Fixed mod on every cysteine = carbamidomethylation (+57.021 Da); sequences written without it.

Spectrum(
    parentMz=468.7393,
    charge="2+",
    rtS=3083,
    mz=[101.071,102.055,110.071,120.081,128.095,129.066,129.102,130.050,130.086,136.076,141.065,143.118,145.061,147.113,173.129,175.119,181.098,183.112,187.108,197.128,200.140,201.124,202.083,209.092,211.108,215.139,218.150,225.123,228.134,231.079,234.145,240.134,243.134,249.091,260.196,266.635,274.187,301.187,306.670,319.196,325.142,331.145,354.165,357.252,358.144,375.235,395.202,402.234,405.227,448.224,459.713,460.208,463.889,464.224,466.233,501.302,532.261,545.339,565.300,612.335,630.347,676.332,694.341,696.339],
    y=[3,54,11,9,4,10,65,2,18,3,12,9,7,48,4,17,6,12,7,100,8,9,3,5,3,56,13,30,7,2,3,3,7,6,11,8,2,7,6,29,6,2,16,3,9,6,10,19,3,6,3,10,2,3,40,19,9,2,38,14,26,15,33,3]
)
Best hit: ELEVM[Oxidation]TAK
Estimated probability: 0.99
Mods: oxidation on M5
Chemical formula: C39H69N9O15S
Calculated mass: 935.4634 Da
Error: +0.7 ppm
Matched intensity: 62%
Bond coverage: 6 of 7
Precursor neutral mass: 935.464 Da
Order taken from the database: E1-L2
Fragment matches: y1 (147.113), y2 (218.150), y3 (319.196), y4 (466.233), y5 (565.300), y6 (694.341), b2 (243.134), y1-H2O (129.102), y1-NH3 (130.086), y2-H2O (200.140), y2-NH3 (201.124), y3-H2O (301.187), y4-CH4SO (402.234), y4-H2O (448.224), y5-CH4SO (501.302), y6-CH4SO (630.347), y6-H2O (676.332), b2-H2O (225.123), b3-H2O (354.165), a1 (102.055), a2 (215.139), internal M[Oxidation]T-H2O (231.079), internal M[Oxidation]T (249.091)

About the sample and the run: The sample derives from Homo sapiens. The sample: strain: primary erythroid progenitor (CFU-E) cells; material: whole cell lysate; clinical group: healthy donor; treatment: unstimulated, growth factor deprived; method: label-free LC-MS/MS, Q Exactive. Digestion enzyme: trypsin. The technique used to fragment the peptides was HCD.